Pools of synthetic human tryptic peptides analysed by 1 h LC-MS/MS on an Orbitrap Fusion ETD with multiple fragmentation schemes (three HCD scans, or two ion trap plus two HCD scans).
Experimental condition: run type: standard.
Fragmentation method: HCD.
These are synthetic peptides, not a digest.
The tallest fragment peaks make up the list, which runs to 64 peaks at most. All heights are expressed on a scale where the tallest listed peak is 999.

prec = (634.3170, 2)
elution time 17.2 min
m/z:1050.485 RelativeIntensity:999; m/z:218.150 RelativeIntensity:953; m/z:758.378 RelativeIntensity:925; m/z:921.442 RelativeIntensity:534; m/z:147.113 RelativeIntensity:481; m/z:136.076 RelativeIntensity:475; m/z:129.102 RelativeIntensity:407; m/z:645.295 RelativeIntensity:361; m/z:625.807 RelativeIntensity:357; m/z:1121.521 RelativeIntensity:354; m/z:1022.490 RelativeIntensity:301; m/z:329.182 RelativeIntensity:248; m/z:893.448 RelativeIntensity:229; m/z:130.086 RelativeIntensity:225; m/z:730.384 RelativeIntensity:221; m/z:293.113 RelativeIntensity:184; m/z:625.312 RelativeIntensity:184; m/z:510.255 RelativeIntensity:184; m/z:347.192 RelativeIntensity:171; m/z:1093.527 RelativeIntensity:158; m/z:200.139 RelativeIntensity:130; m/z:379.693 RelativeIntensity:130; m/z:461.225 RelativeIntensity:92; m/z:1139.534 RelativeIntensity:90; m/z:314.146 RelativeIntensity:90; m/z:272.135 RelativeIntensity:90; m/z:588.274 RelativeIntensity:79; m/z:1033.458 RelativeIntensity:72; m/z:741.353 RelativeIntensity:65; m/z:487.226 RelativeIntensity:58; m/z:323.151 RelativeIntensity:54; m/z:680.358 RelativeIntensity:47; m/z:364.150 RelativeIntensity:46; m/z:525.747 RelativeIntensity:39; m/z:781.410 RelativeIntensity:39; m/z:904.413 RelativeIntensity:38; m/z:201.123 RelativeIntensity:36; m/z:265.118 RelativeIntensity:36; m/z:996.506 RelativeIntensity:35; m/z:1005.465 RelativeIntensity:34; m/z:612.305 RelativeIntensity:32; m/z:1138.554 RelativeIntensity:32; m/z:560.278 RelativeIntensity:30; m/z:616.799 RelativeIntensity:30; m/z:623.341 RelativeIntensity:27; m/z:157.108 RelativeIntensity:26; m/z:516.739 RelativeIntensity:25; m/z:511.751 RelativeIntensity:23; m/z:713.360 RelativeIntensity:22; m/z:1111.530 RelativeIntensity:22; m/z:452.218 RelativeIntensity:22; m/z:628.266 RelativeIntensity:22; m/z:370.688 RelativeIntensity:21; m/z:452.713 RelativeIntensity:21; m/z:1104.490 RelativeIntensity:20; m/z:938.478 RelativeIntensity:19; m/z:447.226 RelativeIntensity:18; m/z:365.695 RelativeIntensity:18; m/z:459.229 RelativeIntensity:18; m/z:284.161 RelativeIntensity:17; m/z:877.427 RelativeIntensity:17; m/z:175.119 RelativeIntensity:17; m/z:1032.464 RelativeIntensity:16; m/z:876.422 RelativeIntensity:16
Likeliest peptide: RDSQTGLYEAK, confident, 99%
Modified residues: none
Calculated monoisotopic mass: 1266.6204 Da
Error: -0.8 ppm
Intensity explained: 96%
Stretches of unproven order: S3-Q4
Ion assignments: [(129.102, "y1-H2O"), (130.086, "y1-NH3"), (136.076, "imm(Y)"), (147.113, "y1"), (200.139, "y2-H2O"), (201.123, "y2-NH3"), (218.150, "y2"), (265.118, "internal YE-CO"), (272.135, "b2"), (293.113, "internal YE"), (314.146, "b6-H2O++"), (323.151, "b6++"), (329.182, "y3-H2O"), (347.192, "y3"), (364.150, "internal YEA"), (370.688, "b7-H2O++"), (379.693, "b7++"), (452.218, "b8-H2O++"), (452.713, "b8-NH3++"), (459.229, "a4"), (461.225, "b8++"), (487.226, "b4"), (510.255, "y4"), (516.739, "b9-H2O++"), (525.747, "b9++"), (560.278, "a5"), (588.274, "b5"), (623.341, "y5"), (625.312, "prec-H2O++"), (625.807, "prec-NH3++"), (628.266, "b6-NH3"), (645.295, "b6"), (680.358, "y6"), (730.384, "a7"), (741.353, "b7-NH3"), (758.378, "b7"), (781.410, "y7"), (893.448, "a8"), (904.413, "b8-NH3"), (921.442, "b8"), (996.506, "y9"), (1022.490, "a9"), (1033.458, "b9-NH3"), (1050.485, "b9"), (1093.527, "a10"), (1104.490, "b10-NH3"), (1111.530, "y10"), (1121.521, "b10")]